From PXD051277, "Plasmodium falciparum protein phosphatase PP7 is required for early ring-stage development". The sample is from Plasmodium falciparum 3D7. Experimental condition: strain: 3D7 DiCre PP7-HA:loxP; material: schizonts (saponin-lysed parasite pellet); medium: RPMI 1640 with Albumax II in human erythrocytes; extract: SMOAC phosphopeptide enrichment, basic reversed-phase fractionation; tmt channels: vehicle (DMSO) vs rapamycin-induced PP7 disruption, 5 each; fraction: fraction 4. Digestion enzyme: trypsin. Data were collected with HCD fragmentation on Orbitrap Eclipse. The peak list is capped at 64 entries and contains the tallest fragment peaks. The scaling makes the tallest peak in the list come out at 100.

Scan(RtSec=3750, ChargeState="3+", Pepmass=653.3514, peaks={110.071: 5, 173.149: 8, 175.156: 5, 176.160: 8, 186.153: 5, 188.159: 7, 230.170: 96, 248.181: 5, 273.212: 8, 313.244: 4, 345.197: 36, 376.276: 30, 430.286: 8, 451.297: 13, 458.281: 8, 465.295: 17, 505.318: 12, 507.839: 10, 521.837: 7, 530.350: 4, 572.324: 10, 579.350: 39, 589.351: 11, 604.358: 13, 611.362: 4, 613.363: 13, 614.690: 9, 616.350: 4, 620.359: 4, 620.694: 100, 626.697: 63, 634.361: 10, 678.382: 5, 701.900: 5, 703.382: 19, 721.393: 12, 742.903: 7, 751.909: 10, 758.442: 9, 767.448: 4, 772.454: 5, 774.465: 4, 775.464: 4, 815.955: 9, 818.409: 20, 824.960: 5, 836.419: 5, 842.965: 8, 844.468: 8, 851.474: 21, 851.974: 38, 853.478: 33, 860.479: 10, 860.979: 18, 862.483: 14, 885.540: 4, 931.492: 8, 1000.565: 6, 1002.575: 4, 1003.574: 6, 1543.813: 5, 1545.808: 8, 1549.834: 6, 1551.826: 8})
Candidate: (tmt)-DINK(tmt)IDS(ph)EEK(tmt)
Assignment confidence: firm, 99%
Next best: none close
Formula: C73[13C]12H144N16[15N]3O30P | Calculated monoisotopic mass: 1957.0378 Da | Precursor error: -2.8 ppm | Cleavages seen: 9 of 9 | Residues whose order the peaks leave open: none
Matched peaks:
* 376.276 = y_1
* 505.318 = y_2
* 634.361 = y_3
* 345.197 = b_1
* 458.281 = b_2
* 572.324 = b_3
* 465.295 = b_4^2+
* 521.837 = b_5^2+
* 579.350 = b_6^2+
* 616.350 = y_3-18
* 703.382 = y_4-98
* 818.409 = y_5-98
* 931.492 = y_6-98
* 701.900 = y_8-98^2+
* 758.442 = y_9-98^2+
* 678.382 = b_8-98^2+
* 742.903 = b_9-98^2+
* 430.286 = a_2
* 620.694 = parent-98^3+
* 230.170 = cleaved tag